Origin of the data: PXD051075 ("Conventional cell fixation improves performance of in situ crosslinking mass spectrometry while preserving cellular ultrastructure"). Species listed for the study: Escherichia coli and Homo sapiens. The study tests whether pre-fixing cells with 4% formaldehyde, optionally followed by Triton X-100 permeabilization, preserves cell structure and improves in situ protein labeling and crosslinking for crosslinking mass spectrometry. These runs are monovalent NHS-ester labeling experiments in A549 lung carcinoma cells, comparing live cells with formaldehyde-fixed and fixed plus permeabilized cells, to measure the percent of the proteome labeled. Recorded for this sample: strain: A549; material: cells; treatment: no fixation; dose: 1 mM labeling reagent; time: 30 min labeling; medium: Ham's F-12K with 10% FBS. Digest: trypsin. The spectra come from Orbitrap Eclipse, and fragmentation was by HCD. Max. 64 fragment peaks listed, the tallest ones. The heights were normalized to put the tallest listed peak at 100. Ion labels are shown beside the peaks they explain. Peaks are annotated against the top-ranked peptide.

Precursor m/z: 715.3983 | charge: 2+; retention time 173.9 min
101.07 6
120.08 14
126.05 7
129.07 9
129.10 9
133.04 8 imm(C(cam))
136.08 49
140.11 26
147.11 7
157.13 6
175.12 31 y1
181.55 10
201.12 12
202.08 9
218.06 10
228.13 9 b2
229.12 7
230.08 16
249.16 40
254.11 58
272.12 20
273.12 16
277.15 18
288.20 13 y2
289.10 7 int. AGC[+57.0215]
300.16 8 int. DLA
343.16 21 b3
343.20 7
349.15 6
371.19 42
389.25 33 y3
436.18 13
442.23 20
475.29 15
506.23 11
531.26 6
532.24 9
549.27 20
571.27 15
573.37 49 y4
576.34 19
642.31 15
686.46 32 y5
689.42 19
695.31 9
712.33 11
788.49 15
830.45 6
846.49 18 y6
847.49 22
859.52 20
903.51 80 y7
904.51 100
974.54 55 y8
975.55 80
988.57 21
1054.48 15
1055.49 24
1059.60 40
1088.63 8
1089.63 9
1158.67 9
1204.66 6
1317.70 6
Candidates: {"LNDLAGC[+57.0215]IK[+56.0262]TLR": 0.90}
PTMs: carbamidomethylation on C7 and propionylation on K9; Molecular formula: C61H108N18O19S; Precursor error: +4.3 ppm; Explained intensity: 27%; Backbone bonds with an ion: 10 of 11; Protein: Aldehyde dehydrogenase 1A1 (ALDH1A1, P00352); Location: 120-131; Precursor neutral mass: 1428.782 Da; Order not shown by the fragments: L1-N2